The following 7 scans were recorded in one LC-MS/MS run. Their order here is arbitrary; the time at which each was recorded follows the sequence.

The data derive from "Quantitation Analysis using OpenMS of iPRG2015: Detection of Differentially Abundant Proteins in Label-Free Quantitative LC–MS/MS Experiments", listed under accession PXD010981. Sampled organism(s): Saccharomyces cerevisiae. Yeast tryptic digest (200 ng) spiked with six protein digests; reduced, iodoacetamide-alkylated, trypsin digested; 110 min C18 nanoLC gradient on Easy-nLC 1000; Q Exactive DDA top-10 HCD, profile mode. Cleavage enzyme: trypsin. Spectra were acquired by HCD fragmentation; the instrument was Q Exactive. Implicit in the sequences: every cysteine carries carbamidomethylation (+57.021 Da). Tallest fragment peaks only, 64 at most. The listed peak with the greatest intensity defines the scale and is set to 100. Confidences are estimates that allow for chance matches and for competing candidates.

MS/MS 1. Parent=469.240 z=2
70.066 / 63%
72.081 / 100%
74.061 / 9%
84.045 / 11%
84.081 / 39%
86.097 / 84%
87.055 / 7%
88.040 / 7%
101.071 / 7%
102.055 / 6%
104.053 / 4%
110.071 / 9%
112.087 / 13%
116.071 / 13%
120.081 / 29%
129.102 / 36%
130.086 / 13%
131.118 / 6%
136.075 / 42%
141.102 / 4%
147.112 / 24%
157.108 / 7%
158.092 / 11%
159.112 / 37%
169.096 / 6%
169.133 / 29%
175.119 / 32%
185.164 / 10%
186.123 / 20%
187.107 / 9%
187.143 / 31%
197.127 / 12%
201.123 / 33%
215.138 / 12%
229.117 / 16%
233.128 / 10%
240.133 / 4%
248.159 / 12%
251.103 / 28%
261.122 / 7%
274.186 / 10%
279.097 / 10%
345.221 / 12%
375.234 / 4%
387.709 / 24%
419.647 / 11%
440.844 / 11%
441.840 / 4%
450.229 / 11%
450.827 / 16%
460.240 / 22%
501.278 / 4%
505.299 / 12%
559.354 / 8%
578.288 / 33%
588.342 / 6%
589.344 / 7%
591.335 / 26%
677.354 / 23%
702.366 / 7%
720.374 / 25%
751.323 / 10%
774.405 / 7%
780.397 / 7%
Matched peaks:
- 175.119: y1 +R
- 450.229: y4 +TSS
- 578.288: y5 +Q
- 677.354: y6 +V
- 774.405: y7 +P
- 387.709: y7²⁺
- 261.122: b2 +YP
- 157.108: y1-H2O
- 158.092: y1-NH3
- 233.128: a2
- 70.066: imm P
- 72.081: imm V
- 74.061: imm T
- 84.045: imm Q-NH3
- 101.071: imm Q
- 112.087: imm R-NH3
- 136.075: imm Y
Proposed peptide: YPVQTSSR
ID confidence: probable, 95%
tR = 24.0 min

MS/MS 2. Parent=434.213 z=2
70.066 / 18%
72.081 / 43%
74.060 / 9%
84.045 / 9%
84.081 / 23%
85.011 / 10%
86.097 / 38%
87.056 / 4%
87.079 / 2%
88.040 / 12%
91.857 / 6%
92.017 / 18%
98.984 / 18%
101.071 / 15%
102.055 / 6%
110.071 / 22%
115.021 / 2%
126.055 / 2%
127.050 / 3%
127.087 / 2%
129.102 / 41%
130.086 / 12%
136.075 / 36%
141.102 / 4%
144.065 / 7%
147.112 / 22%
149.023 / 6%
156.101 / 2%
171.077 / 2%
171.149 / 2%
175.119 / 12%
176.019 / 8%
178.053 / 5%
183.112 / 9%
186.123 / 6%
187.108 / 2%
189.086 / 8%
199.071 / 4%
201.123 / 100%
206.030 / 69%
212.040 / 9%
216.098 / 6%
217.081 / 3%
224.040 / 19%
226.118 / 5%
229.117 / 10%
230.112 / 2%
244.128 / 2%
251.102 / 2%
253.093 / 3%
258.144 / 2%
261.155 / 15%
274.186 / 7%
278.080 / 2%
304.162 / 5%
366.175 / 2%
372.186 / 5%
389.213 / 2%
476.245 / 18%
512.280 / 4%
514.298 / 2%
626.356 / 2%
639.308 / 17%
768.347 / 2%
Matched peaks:
- 147.112: y1 +K
- 261.155: y2 +N
- 389.213: y3 +Q
- 476.245: y4 +S
- 639.308: y5 +Y
- 229.117: b2 +DL
- 129.102: y1-H2O
- 130.086: y1-NH3
- 244.128: y2-NH3
- 372.186: y3-NH3
- 230.112: y4-NH3²⁺
- 88.040: a1
- 201.123: a2
- 84.045: imm Q-NH3
- 84.081: imm K-NH3
- 86.097: imm L/I
- 87.056: imm N
- 101.071: imm Q
- 136.075: imm Y
Proposed peptide: DLYSQNK
ID confidence: secure, 98%
tR = 22.4 min

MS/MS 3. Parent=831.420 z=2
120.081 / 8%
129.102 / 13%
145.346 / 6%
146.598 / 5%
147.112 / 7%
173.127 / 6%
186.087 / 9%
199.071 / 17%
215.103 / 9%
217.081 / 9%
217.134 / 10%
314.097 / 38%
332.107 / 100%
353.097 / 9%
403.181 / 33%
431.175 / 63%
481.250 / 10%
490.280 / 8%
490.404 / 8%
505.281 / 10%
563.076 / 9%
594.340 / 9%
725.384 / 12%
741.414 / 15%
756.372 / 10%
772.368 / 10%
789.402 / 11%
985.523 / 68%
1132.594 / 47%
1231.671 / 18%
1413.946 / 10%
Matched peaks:
- 147.112: y1 +K
- 505.281: y4 +LMN
- 789.402: y6 +HF
- 985.523: y8 +PV
- 1132.594: y9 +F
- 1231.671: y10 +V
- 217.081: b2 +DT
- 332.107: b3 +D
- 431.175: b4 +V
- 129.102: y1-H2O
- 772.368: y6-NH3
- 199.071: b2-H2O
- 314.097: b3-H2O
- 403.181: a4
- 215.103: internal DV
- 594.340: internal PVHFL
- 120.081: imm F
Proposed peptide: DTDVVFPVHFLMNK
ID confidence: secure, 99%
tR = 96.5 min

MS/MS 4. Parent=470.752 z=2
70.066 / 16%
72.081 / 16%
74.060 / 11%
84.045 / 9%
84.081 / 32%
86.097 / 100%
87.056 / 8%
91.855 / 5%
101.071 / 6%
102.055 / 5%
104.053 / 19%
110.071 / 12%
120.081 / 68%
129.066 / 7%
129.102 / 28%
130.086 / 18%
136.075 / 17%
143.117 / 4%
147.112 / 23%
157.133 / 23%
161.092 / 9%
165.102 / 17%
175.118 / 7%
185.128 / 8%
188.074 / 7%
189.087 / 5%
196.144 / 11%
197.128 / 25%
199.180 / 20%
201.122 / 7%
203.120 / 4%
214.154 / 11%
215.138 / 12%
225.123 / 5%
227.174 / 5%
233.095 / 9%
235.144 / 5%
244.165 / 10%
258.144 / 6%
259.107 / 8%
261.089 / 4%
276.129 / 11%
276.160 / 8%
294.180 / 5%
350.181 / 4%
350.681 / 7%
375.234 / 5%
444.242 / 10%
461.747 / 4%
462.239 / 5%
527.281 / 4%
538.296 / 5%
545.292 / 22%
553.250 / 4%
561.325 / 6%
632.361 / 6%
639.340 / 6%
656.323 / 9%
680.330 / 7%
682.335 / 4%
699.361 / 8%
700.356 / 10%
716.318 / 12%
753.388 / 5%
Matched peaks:
- 147.112: y1 +K
- 294.180: y2 +F
- 545.292: y4 +NH
- 699.361: y6 +GP
- 350.181: y6²⁺
- 129.102: y1-H2O
- 130.086: y1-NH3
- 682.335: y6-NH3
- 225.123: b2-NH3
- 101.071: a1
- 214.154: a2
- 461.747: precursor-H2O²⁺
- 462.239: precursor-NH3²⁺
- 70.066: imm P
- 84.045: imm Q-NH3
- 84.081: imm K-NH3
- 86.097: imm L/I
- 87.056: imm N
- 110.071: imm H
- 120.081: imm F
Proposed peptide: QIGPNHFK
ID confidence: probable, 95%
tR = 28.2 min

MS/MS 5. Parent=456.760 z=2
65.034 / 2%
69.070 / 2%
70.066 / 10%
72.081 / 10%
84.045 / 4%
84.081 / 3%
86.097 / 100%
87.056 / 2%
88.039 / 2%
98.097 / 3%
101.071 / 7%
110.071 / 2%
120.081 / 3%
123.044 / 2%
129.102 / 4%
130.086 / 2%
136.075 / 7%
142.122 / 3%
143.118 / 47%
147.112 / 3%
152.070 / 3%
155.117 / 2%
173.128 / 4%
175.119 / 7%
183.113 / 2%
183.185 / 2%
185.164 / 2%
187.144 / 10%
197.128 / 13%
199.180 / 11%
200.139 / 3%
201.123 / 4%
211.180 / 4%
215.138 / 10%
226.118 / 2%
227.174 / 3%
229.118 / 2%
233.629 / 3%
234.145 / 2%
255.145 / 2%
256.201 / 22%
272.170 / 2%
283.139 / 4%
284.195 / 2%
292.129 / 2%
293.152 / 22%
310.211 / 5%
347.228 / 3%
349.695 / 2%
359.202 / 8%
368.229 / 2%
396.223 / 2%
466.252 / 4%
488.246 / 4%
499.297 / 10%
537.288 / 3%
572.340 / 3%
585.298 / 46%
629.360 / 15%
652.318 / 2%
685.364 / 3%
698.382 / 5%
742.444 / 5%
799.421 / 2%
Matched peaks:
- 175.119: y1 +R
- 272.170: y2 +P
- 359.202: y3 +S
- 488.246: y4 +E
- 585.298: y5 +P
- 293.152: y5²⁺
- 698.382: y6 +I
- 349.695: y6²⁺
- 215.138: b2 +LT
- 255.145: y2-NH3
- 197.128: b2-H2O
- 310.211: b3-H2O
- 187.144: a2
- 70.066: imm P
- 84.045: imm E-H2O
- 86.097: imm L/I
Proposed peptide: LTIPESPR
ID confidence: secure, 99%
tR = 50.6 min

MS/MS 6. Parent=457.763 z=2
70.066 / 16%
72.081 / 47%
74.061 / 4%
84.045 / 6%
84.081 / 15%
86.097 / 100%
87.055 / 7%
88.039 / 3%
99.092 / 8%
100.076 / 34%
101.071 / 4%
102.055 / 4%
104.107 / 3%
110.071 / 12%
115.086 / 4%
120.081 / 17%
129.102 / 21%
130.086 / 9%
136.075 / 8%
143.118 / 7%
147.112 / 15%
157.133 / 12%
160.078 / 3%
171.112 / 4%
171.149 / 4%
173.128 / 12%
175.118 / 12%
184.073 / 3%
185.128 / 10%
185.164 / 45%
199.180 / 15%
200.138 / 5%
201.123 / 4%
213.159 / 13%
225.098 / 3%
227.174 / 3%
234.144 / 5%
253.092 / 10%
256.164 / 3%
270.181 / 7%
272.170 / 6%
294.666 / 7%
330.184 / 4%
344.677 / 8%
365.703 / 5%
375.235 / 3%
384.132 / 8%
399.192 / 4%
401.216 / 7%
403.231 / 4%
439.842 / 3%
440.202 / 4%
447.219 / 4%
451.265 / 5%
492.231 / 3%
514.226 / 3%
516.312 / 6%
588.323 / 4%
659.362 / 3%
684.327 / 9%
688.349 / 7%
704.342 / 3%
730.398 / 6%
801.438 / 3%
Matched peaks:
- 147.112: y1 +K
- 492.231: y4 +DTE
- 688.349: y6 +PV
- 344.677: y6²⁺
- 801.438: y7 +I
- 401.216: y7²⁺
- 227.174: b2 +LI
- 129.102: y1-H2O
- 130.086: y1-NH3
- 199.180: a2
- 70.066: imm P
- 72.081: imm V
- 74.061: imm T
- 84.045: imm E-H2O
- 84.081: imm K-NH3
- 86.097: imm L/I
- 88.039: imm D
- 102.055: imm E
Proposed peptide: LIPVDTEK
ID confidence: probable, 85%
tR = 42.4 min

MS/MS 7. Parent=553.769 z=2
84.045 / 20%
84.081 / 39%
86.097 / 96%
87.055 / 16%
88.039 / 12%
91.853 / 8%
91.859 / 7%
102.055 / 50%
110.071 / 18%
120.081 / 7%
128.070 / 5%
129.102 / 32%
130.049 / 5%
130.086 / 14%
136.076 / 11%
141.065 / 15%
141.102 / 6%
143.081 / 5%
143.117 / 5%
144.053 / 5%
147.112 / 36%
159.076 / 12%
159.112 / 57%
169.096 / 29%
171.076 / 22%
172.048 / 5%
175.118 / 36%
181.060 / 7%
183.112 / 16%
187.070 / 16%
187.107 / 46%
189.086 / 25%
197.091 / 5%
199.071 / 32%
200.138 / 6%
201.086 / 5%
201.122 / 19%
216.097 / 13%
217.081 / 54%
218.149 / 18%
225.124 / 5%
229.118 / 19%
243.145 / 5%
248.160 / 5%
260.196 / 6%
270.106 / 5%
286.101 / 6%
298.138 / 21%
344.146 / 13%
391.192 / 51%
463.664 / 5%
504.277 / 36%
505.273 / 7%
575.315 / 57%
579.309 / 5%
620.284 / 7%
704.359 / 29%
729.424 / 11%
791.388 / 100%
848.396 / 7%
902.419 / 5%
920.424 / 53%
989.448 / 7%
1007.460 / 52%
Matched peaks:
- 175.118: y1 +R
- 391.192: y3 +SE
- 504.277: y4 +I
- 575.315: y5 +A
- 704.359: y6 +E
- 791.388: y7 +S
- 920.424: y8 +E
- 1007.460: y9 +S
- 187.107: b2 +VS
- 902.419: y8-H2O
- 989.448: y9-H2O
- 169.096: b2-H2O
- 298.138: b3-H2O
- 159.112: a2
- 183.112: internal IS-H2O
- 189.086: internal SE-CO
- 199.071: internal SE-H2O
- 201.086: internal EA
- 201.122: internal IS
- 217.081: internal SE
- 84.045: imm E-H2O
- 86.097: imm L/I
- 102.055: imm E
Proposed peptide: VSESEAISER
ID confidence: secure, 99%
tR = 31.4 min